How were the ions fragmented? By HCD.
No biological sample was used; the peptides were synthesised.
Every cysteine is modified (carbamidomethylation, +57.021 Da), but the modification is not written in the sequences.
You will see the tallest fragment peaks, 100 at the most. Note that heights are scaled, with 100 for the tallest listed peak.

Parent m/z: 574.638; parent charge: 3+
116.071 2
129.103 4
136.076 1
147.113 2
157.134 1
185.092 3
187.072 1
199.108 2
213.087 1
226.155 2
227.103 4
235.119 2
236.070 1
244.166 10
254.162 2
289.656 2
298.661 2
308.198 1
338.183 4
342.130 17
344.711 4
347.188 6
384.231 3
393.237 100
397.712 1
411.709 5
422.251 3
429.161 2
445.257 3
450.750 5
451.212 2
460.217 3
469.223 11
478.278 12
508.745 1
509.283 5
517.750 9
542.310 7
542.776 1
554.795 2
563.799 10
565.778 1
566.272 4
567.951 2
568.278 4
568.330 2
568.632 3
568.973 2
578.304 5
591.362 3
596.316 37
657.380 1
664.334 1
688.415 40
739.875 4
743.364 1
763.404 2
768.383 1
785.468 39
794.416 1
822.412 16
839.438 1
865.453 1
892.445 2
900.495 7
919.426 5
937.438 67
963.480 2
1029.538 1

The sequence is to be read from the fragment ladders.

From precursor m/z 574.638 and charge 3+, the neutral mass comes to 1720.892 Da.

y series, read from the C-terminus, beginning at water plus a proton (19.018):
y1 147.113: +128.095 = K
y2 244.166: +97.053 = P
y4 478.278: +234.112 = a gap (could be A + Y, or F + S, or H + P, in either order)
y5 591.362: +113.084 = L/I
y6 688.415: +97.053 = P
y7 785.468: +97.053 = P
y8 900.495: +115.027 = D
y9 1029.538: +129.043 = E
From: last y ion; to: whole peptide (MH+); difference: 692.36 = a gap of unknown composition

Start at 1.007 (a proton) and follow the b series from the N-terminus:
b2 254.162: +253.155 = a gap (could be P + R, in either order)
b4 422.251: +168.089 = a gap (could be A + P, in either order)
b5 509.283: +87.032 = S
b6 596.316: +87.033 = S
b8 822.412: +226.096 = a gap (could be E + P, in either order)
b9 937.438: +115.026 = D

Across the two ladders, b 596.316 to the complement of y 1029.538: 97.05 = P

Combined: <gap 253.155><gap 168.089>SSPEDPPL<gap 234.112>PK. These steps give only the mass of each gap. L stands for leucine or isoleucine, which have the same mass.

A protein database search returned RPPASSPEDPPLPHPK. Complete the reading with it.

253.155 = RP (calculated 253.154)
168.089 = PA (calculated 168.090)
234.112 = PH (calculated 234.112)
Total: 1720.890 Da calculated, 1720.892 Da from the precursor.

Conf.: 99%
Assignments:
y1-H2O+ 129.10
y1+ 147.11
internal SP 185.09
internal PE-CO 199.11
internal DP 213.09
y2-H2O+ 226.16
internal PE 227.10
internal PH 235.12
y2+ 244.17
b2+ 254.16
b6-H2O++ 289.66
b6++ 298.66
internal PPL 308.20
b7-H2O++ 338.18
internal PED 342.13
y6++ 344.71
b7++ 347.19
y7++ 393.24
b8++ 411.71
b4+ 422.25
internal SPED 429.16
internal PLPH 445.26
y8++ 450.75
b9-H2O++ 460.22
b9++ 469.22
y4+ 478.28
b10-H2O++ 508.75
b5+ 509.28
b10++ 517.75
internal PPLPH 542.31
y10-H2O++ 554.80
y10++ 563.80
b11++ 566.27
precursor-H2O+++ 568.63
b6-H2O+ 578.30
y5+ 591.36
b6+ 596.32
y6+ 688.42
b14++ 739.88
y7+ 785.47
a8+ 794.42
b8+ 822.41
y8+ 900.50
b9-H2O+ 919.43
b9+ 937.44
y9+ 1029.54